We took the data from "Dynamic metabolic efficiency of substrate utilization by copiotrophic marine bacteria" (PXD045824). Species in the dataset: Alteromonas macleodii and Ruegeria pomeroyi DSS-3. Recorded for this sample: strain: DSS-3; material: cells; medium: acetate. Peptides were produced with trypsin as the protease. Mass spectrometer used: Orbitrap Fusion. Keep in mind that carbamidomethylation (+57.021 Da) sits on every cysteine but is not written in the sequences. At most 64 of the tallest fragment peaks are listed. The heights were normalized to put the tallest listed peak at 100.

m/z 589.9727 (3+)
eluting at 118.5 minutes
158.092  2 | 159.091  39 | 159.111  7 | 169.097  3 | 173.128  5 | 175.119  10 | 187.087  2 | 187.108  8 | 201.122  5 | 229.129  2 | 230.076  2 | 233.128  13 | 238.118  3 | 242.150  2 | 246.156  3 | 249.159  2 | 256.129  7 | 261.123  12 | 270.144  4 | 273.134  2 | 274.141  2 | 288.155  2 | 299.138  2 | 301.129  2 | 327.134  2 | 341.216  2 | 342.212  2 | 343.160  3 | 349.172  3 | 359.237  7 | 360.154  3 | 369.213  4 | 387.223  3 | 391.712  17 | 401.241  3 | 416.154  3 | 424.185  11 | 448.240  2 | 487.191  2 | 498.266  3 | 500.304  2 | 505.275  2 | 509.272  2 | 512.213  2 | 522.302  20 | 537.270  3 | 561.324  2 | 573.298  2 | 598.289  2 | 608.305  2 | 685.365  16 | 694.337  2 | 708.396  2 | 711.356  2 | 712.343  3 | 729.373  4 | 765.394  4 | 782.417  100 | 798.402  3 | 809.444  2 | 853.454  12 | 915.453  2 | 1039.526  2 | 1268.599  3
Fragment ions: 175.12 (y1+ +R), 246.16 (y2+ +A), 359.24 (y3+ +I), 522.30 (y4+ +Y), 685.37 (y5+ +Y), 782.42 (y6+ +P), 391.71 (y6++), 853.45 (y7+ +A), 1039.53 (y8+ +W), 1268.60 (y10+ +DN), 187.11 (b2+ +VS), 274.14 (b3+ +S), 387.22 (b4+ +I), 500.30 (b5+ +I), 729.37 (b7+ +DN), 915.45 (b8+ +W), 158.09 (y1-NH3+), 229.13 (y2-NH3+), 342.21 (y3-NH3+), 505.28 (y4-NH3+), 765.39 (y6-NH3+), 169.10 (b2-H2O+), 256.13 (b3-H2O+), 369.21 (b4-H2O+), 712.34 (b7-NH3+), 159.11 (a2+), 173.13 (int(SI-CO)), 201.12 (int(SI)), 230.08 (int(DN)), 233.13 (int(PY-CO)), 261.12 (int(PY)), 270.14 (int(SSI-H2O)), 273.13 (int(NW-CO)), 288.16 (int(SSI)), 299.14 (int(YY-CO)), 301.13 (int(NW)), 327.13 (int(YY)), 343.16 (int(IDN)), 401.24 (int(SSII)), 416.15 (int(DNW)), 424.19 (int(PYY)), 487.19 (int(DNWA)), 537.27 (int(PYYI)), 608.31 (int(PYYIA)), 159.09 (imm W)
Proposed peptides:
1. VSSIIDNWAPYYIAR (prob. 0.99)
Error: -1.6 ppm | Species: Ruegeria pomeroyi | Observed mass: 1766.896 Da | Order not fixed by the main ion series: V1-S2, D6-N7